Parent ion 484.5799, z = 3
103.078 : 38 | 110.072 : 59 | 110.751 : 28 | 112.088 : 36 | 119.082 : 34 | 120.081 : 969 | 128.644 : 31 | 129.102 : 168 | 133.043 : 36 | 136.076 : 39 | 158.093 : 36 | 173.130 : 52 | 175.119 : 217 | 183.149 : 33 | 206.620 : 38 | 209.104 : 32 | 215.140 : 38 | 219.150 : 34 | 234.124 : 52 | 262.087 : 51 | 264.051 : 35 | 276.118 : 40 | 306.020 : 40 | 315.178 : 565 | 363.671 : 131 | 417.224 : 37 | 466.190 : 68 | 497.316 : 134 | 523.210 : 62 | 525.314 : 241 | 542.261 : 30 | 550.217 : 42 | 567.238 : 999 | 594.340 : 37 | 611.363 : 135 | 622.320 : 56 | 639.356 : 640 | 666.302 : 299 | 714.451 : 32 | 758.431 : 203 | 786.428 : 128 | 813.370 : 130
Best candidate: RTGPLNFVTC[Carbamidomethyl]MR
Match confidence: secure
Next best: none
Modifications: carbamidomethylation on C10 | Formula: C61H102N20O17S2 | Mass error: +0.4 ppm | Backbone bonds with an ion: 8 of 11 | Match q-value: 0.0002 | Source protein: Ester hydrolase C11orf54 (C11orf54, Q9H0W9) | Residues: 178-189 | Organism: Homo sapiens
Interpreted peaks:
103.078 : 38 [?] | 110.072 : 59 [?] | 110.751 : 28 [?] | 112.088 : 36 [imm(R-17)] | 119.082 : 34 [?] | 120.081 : 969 [imm(F)] | 128.644 : 31 [?] | 129.102 : 168 [?] | 133.043 : 36 [imm(C(cam))] | 136.076 : 39 [?] | 158.093 : 36 [b3^2] | 173.130 : 52 [?] | 175.119 : 217 [y1] | 183.149 : 33 [?] | 206.620 : 38 [b4^2] | 209.104 : 32 [?] | 215.140 : 38 [?] | 219.150 : 34 [?] | 234.124 : 52 [?] | 262.087 : 51 [int TC[Carbamidomethyl]] | 264.051 : 35 [?] | 276.118 : 40 [?] | 306.020 : 40 [?] | 315.178 : 565 [b3] | 363.671 : 131 [?] | 417.224 : 37 [?] | 466.190 : 68 [y3] | 497.316 : 134 [a5] | 523.210 : 62 [?] | 525.314 : 241 [b5] | 542.261 : 30 [?] | 550.217 : 42 [y4-17] | 567.238 : 999 [y4] | 594.340 : 37 [?] | 611.363 : 135 [a6] | 622.320 : 56 [?] | 639.356 : 640 [b6] | 666.302 : 299 [y5] | 714.451 : 32 [?] | 758.431 : 203 [a7] | 786.428 : 128 [b7] | 813.370 : 130 [y6]

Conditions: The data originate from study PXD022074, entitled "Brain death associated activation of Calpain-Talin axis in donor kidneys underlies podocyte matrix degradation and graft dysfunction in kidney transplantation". Sample source (organism): Homo sapiens. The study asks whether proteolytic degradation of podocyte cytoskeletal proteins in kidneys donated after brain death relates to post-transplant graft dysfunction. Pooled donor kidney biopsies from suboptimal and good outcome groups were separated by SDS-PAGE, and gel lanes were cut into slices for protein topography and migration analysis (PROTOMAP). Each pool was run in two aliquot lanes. Sample details: run type: fraction series; material: kidney cortex biopsy, pooled; fraction: gel slice 16. Enzyme: trypsin. The instrument was Q Exactive HF.